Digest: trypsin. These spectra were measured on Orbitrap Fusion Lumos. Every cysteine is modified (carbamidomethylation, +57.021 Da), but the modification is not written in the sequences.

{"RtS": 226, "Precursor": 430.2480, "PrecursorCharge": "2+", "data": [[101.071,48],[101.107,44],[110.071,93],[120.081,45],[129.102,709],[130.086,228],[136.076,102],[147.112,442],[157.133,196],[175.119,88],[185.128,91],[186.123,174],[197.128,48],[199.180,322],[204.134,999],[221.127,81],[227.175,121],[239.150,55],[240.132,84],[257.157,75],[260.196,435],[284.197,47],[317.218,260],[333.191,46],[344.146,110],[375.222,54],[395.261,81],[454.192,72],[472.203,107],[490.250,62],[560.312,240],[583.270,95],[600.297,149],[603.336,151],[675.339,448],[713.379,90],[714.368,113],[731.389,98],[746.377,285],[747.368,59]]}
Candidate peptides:
* KQIDDLK: 0.80
* KQLDDLK: 0.20
Neutral mass: 858.481 Da
Assignments, taking the likeliest candidate: 147.11 y1, 260.20 y2, 375.22 y3, 490.25 y4, 603.34 y5, 731.39 y6, 257.16 b2, 600.30 b5, 713.38 b6, 129.10 y1-H2O, 130.09 y1-NH3, 714.37 y6-NH3, 239.15 b2-H2O, 240.13 b2-NH3, 583.27 b5-NH3, 101.11 a1, 344.15 int(IDD), 472.20 int(QIDD), 101.07 immonium Q